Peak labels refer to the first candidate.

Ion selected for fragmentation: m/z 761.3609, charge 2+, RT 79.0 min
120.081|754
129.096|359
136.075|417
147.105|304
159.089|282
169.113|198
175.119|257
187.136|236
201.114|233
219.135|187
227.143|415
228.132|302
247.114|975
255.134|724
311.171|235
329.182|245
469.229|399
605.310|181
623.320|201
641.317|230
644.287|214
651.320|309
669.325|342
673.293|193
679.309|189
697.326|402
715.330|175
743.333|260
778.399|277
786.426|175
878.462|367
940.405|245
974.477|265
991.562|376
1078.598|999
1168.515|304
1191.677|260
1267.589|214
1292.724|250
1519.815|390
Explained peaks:
y7: 940.405
y9 +DI: 1168.515
y10 +V: 1267.589
b2 +(+26)-ID: 255.134
b4 +VD: 469.229
y5-17: 679.309
immonium F: 120.081
Match: (+26)-IDVDIEDWDFTK
Probability: 40%
Competing matches: none in contention

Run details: Proteolytic enzyme: trypsin.